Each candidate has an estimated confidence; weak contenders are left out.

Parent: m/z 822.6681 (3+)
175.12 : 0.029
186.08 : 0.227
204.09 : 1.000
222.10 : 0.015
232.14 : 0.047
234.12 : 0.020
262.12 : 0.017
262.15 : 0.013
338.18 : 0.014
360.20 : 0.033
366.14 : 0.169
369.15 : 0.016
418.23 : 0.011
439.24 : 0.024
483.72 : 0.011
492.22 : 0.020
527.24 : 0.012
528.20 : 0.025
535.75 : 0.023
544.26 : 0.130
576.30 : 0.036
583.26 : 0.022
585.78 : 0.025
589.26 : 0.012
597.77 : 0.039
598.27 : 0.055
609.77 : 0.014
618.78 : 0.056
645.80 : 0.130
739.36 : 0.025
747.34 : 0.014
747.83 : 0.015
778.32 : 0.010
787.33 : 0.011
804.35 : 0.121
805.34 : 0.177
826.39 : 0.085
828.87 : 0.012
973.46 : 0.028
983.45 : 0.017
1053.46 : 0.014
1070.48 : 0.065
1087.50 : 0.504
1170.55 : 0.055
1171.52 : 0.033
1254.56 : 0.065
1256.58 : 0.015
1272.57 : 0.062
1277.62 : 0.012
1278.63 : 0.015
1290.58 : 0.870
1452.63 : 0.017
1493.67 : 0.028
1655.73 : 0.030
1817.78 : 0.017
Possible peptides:
1) NFSYHTYR, glycosylated (about 1378 Da of glycan, composition uncertain), 90%
Precursor neutral mass: 2464.982 Da
Explained peaks:
175.12 → y1
186.08 → oxonium HexNAc-H2O
204.09 → oxonium HexNAc
234.12 → a2
262.12 → b2
338.18 → y2
366.14 → oxonium HexHexNAc
439.24 → y3
528.20 → oxonium Hex2HexNAc
544.26 → Y0 2+
576.30 → y4
645.80 → Y1 2+
739.36 → y5
747.34 → Y2 2+
747.83 → Y2 2+ iso1
826.39 → y6
973.46 → y7
1087.50 → Y0
1290.58 → Y1
1493.67 → Y2
1655.73 → Y3
1817.78 → Y4

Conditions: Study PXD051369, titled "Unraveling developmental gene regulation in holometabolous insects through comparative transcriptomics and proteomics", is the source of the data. Taxonomy: Bombyx mori. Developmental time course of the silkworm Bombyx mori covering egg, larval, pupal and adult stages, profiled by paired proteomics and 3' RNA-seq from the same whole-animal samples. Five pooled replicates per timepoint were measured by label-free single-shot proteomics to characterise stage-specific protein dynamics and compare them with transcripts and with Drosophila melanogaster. Proteins were proteolysed with trypsin. Instrument = Orbitrap Exploris 480; fragmentation = HCD.